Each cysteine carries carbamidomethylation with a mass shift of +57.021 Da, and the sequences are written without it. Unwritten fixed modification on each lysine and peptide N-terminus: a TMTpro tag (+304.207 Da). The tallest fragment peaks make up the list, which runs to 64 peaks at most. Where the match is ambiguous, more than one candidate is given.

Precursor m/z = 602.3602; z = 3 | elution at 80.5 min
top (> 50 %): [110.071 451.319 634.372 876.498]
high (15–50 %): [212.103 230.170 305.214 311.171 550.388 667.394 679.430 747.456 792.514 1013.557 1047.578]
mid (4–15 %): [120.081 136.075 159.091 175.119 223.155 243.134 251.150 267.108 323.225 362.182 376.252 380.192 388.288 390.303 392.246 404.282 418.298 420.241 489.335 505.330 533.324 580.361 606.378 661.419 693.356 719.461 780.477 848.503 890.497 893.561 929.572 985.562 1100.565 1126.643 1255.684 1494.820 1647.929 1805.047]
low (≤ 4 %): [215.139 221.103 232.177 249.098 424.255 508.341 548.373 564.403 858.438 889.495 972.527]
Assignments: 110.071 Imm-H, 215.139 int. LE-CO, 223.155 int. HI-CO, 243.134 int. LE, 249.098 int. EH-H2O, 251.150 int. HI, 267.108 int. EH, 305.214 whole tag, 362.182 int. LEH-H2O, 380.192 int. LEH, 392.246 b_1, 451.319 y_1, 505.330 b_2, 550.388 y_2, 606.378 a_3, 634.372 b_3, 661.419 y_3-H2O, 679.430 y_3, 719.461 a_4, 747.456 b_4, 792.514 y_4, 848.503 a_5, 876.498 b_5, 929.572 y_5, 985.562 a_6, 1013.557 b_6, 1126.643 b_7, 1255.684 b_8
Interpretation: SLELEHIEVK
Reliability: very strong
Mods: only the fixed ones | Precursor mass error: -0.2 ppm | Intensity explained: 68% | Bonds covered: 9 of 9 | Protein: Leucine--tRNA ligase, cytoplasmic (Lars1, Q8BMJ2) | Residues: 1032-1041 | Organism: Mus musculus | Specificity: one end was not made by the enzyme | Order taken from the database: none

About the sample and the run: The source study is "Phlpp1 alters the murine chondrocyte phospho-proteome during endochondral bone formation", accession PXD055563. The sample was obtained from Mus musculus. Conditions of this sample: material: chondrocytes; extract: total protein (unenriched); fraction: 01. The digest was prepared with trypsin. Instrument: Orbitrap Fusion Lumos.